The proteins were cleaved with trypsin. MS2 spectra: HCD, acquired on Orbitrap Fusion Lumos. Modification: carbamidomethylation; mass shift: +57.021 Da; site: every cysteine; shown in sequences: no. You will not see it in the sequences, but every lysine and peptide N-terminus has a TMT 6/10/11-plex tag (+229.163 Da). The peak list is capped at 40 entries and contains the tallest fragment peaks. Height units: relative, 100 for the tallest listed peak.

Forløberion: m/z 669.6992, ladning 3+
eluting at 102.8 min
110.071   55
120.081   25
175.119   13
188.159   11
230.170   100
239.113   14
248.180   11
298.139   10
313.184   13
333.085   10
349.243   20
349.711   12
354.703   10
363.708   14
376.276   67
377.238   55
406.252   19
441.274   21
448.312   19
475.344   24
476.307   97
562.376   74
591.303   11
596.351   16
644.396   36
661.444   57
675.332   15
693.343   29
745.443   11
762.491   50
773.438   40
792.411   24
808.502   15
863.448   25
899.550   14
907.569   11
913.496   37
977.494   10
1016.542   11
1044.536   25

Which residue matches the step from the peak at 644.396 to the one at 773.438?
The gap is 129.042, which matches glutamate (E), residue mass 129.043.

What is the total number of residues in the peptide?
Number of residues: 14.

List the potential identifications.
FVPAEM[+15.9949]GMHTVSVK [fairly high, 85%] or FVPAEMGM[+15.9949]HTVSVK [very low, 10%]

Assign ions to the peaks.
immonium H	110.07
immonium F	120.08
whole tag	230.17
int. HT	239.11
int. PAE	298.14
a1	349.24
y1	376.28
b1	377.24
y6-H2O++	441.27
a2	448.31
y2	475.34
b2	476.31
y3	562.38
b4	644.40
y4	661.44
a5	745.44
y5	762.49
b5	773.44
y6	899.55
b7-CH4SO	913.50
b7	977.49
b8-CH4SO	1044.54

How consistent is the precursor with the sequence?
Compared with the calculated m/z (669.6984), the error amounts to +1.1 ppm.

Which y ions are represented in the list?
y1, y2, y3, y4, y5 and y6.

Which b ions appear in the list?
b1, b2, b4, b5 and b7.

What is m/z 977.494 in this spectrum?
The ion at m/z 977.494 is b7, corresponding to the first 7 residues (FVPAEMG), charge 1+.